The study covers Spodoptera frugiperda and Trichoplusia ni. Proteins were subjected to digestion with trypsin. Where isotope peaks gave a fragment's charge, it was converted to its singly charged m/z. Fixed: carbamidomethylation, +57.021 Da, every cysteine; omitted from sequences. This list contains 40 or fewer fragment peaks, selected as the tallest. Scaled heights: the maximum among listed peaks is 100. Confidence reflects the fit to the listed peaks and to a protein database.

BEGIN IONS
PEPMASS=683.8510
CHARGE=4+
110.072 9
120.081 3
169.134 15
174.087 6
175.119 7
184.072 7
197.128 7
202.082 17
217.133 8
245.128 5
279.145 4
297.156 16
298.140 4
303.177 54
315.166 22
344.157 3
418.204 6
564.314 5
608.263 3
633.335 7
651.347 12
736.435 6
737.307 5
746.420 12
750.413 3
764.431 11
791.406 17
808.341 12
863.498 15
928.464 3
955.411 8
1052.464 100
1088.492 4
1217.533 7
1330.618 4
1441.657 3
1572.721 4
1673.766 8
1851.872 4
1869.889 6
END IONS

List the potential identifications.
LLEHASIVPVTNQIECHPYLN(deam)QR (near certain)

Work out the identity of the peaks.
110.072  imm(H)
169.134  VP-28 internal
175.119  y1
197.128  VP internal
297.156  VTN-18 internal
303.177  y2
315.166  VTN internal
344.157  TNQ internal
418.204  y3
564.314  b5
633.335  b6-18
651.347  b6
736.435  a7
746.420  b7-18
764.431  b7
791.406  y6
863.498  b8
928.464  y7
1088.492  y8
1217.533  y9
1330.618  y10
1441.657  y11-17
1572.721  y12
1673.766  y13
1851.872  y15-18
1869.889  y15

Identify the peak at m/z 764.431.
The annotation at m/z 764.431 is b7, which stands for the first 7 residues (LLEHASI), charge 1+.

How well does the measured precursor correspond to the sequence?
The computed m/z is 683.8511; the error is therefore -0.1 ppm.

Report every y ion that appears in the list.
y1, y2, y3, y6, y7, y8, y9, y10, y12, y13 and y15.

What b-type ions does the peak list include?
b5, b6, b7 and b8.